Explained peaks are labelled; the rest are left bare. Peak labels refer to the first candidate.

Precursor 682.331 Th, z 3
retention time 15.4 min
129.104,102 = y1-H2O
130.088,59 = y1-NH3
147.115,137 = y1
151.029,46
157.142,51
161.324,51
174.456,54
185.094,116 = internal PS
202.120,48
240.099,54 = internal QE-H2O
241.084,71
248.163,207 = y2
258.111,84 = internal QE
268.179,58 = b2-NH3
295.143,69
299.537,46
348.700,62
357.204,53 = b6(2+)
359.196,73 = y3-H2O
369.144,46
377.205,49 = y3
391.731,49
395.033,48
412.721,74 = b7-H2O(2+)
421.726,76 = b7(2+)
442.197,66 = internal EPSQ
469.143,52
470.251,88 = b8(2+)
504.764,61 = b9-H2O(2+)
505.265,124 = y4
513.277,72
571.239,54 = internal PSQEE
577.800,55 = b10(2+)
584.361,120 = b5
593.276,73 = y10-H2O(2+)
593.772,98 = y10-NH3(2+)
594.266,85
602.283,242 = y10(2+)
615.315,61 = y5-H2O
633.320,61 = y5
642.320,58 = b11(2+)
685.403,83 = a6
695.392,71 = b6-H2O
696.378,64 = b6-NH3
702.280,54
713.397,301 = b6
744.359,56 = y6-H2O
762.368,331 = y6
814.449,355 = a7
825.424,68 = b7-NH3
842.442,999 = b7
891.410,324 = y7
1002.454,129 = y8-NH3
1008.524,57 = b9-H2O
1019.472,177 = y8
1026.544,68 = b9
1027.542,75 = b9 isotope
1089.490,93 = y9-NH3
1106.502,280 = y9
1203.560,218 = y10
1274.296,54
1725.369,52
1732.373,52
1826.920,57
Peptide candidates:
1) KRVAEEEPSQEEQQETK: 0.99
Modified residues: none
Molecular formula: C83H137N25O35
Share of listed intensity explained: 84%
Cleavages seen: 12 of 16
Source protein: protein-serine/threonine phosphatase (LOC113505975, A0A7E5WWV2)
Residues: 647-663
Protein's organism: Trichoplusia ni
Precursor neutral mass: 2043.971 Da
Order not fixed by the main ion series: K1-E5

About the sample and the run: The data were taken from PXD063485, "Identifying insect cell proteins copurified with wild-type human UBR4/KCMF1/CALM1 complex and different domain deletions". Sample organism: Trichoplusia ni. The proteins underwent trypsin digestion. Setup: Orbitrap Exploris 480, HCD.